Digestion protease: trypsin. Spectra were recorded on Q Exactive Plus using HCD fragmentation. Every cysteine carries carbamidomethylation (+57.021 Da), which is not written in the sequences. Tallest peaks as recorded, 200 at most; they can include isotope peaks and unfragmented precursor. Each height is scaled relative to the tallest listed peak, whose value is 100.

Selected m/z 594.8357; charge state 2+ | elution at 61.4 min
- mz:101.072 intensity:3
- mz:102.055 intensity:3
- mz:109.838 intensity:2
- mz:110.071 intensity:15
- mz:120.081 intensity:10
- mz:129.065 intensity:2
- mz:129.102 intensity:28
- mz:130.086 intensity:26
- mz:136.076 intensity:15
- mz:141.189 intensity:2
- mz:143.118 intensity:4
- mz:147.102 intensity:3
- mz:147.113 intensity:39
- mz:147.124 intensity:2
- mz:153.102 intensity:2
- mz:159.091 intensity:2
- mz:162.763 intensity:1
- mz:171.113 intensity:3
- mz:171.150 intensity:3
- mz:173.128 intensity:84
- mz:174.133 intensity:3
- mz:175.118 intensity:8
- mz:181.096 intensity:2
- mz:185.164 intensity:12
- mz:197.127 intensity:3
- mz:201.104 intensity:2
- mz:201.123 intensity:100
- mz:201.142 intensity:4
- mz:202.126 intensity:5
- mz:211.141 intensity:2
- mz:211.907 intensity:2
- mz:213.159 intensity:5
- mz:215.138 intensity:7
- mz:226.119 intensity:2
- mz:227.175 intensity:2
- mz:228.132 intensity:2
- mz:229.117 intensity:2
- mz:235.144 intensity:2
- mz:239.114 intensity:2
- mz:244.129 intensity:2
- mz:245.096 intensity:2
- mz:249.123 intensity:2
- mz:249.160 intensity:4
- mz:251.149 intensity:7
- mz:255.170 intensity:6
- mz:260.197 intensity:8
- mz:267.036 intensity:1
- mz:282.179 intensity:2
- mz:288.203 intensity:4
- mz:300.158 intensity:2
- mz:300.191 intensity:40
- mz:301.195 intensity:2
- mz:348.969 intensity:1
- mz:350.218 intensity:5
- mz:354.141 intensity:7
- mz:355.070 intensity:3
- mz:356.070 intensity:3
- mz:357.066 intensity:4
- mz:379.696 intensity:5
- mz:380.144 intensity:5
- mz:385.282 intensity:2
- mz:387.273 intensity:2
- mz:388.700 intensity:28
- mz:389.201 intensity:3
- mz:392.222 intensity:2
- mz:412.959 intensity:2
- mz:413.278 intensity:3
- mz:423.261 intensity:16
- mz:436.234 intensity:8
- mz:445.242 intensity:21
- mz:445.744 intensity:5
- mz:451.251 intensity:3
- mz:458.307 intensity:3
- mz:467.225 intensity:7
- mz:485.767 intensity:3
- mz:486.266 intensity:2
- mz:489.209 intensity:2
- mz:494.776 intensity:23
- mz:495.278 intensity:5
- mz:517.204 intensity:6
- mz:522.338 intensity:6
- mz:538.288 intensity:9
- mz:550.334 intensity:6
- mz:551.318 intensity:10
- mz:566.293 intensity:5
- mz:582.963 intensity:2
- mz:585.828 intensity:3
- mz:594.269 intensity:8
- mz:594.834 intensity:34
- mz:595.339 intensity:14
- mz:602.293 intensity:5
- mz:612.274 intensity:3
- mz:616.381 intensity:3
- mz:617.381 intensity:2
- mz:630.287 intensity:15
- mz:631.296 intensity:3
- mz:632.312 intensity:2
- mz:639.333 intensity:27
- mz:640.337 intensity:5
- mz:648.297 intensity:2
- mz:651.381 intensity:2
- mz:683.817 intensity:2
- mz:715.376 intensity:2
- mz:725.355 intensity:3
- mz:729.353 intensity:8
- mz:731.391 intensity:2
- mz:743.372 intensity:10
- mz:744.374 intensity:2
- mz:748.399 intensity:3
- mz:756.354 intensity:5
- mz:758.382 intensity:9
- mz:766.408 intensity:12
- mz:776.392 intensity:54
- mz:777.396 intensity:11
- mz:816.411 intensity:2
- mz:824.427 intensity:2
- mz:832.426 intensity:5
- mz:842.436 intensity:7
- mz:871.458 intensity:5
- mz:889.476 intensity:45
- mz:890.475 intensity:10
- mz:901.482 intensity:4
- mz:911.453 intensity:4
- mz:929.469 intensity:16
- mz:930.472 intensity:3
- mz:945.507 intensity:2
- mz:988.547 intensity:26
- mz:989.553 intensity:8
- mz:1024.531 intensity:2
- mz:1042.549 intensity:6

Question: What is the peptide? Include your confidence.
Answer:
1. SLVLHTDYLK [99%]

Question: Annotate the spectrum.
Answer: 147.11 = y1, 260.20 = y2, 423.26 = y3, 538.29 = y4, 639.33 = y5, 776.39 = y6, 388.70 = y6^2+, 889.48 = y7, 445.24 = y7^2+, 988.55 = y8, 494.78 = y8^2+, 551.32 = y9^2+, 201.12 = b2, 300.19 = b3, 413.28 = b4, 550.33 = b5, 651.38 = b6, 766.41 = b7, 929.47 = b8, 1042.55 = b9, 129.10 = y1-H2O, 130.09 = y1-NH3, 758.38 = y6-H2O, 379.70 = y6-H2O^2+, 871.46 = y7-H2O, 436.23 = y7-H2O^2+, 485.77 = y8-H2O^2+, 282.18 = b3-H2O, 748.40 = b7-H2O, 911.45 = b8-H2O, 173.13 = a2, 385.28 = a4, 522.34 = a5, 901.48 = a8, 585.83 = precursor-H2O^2+, 594.83 = precursor^2+, 185.16 = int. LV-CO, 213.16 = int. LV, 239.11 = int. HT, 251.15 = int. LH, 350.22 = int. VLH, 354.14 = int. HTD, 380.14 = int. TDY, 467.23 = int. LHTD, 517.20 = int. HTDY, 110.07 = H immonium, 136.08 = Y immonium, 174.13 = a2 iso1, 202.13 = b2 iso1, 301.20 = b3 iso1, 389.20 = y6^2+ iso1, 445.74 = y7^2+ iso1, 486.27 = y8-H2O^2+ iso1, 495.28 = y8^2+ iso1, 595.34 = precursor^2+ iso1, 640.34 = y5 iso1, 777.40 = y6 iso1, 890.48 = y7 iso1, 930.47 = b8 iso1, 989.55 = y8 iso1

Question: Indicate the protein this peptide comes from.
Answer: FAD/NAD(P)-binding domain-containing protein (Mp_3g24240, A0AAF6B495), residues 58 to 67 (shared; other genes: 1).